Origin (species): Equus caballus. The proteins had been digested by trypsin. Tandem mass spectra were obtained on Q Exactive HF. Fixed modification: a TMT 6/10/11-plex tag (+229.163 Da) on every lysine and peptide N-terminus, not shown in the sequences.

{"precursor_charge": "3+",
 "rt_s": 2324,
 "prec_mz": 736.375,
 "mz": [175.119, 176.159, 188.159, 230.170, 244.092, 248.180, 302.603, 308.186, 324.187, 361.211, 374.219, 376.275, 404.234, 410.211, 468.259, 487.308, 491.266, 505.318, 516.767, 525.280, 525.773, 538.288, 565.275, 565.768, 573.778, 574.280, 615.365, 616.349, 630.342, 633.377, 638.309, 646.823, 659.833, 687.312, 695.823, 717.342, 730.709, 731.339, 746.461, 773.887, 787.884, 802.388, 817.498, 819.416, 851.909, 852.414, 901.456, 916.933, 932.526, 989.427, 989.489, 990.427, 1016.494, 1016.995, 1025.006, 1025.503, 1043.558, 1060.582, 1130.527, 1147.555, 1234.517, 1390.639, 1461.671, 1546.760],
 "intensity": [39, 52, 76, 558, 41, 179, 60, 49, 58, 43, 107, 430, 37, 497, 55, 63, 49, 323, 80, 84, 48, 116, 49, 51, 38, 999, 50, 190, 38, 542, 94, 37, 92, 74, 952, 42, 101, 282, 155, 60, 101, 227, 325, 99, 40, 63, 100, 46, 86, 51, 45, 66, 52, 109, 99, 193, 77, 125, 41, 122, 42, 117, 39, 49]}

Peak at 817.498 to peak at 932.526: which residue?
Difference 115.028, in line with aspartate (D) (residue mass 115.027).

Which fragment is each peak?
376.275 is y1 +K; 505.318 is y2 +E; 633.377 is y3 +Q; 746.461 is y4 +I; 817.498 is y5 +A; 932.526 is y6 +D; 1060.582 is y7 +Q; 404.234 is b2 +SS; 491.266 is b3 +S; 324.187 is b4 2+ +R; 819.416 is b6 +GD; 410.211 is b6 2+; 516.767 is b8 2+ +VN; 1147.555 is b9 +D; 574.280 is b9 2+; 638.309 is b10 2+ +Q; 1390.639 is b11 +D; 695.823 is b11 2+; 1461.671 is b12 +A; 731.339 is b12 2+; 787.884 is b13 2+ +I; 851.909 is b14 2+ +Q; 487.308 is y2-H2O; 615.365 is y3-H2O; 616.349 is y3-NH3; 308.186 is y3-H2O 2+; 1043.558 is y7-NH3; 630.342 is b4-NH3; 802.388 is b6-NH3; 901.456 is b7-NH3; 1130.527 is b9-NH3; 565.275 is b9-H2O 2+; 565.768 is b9-NH3 2+; 687.312 is b11-NH3 2+; 730.709 is precursor-NH3 3+; 244.092 is int(DQ); 230.170 is cleaved tag; 852.414 is b14 2+ isotope

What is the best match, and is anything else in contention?
SSSRGDVNDQDAIQEK
Reliability: 99%
Not ruled out: none found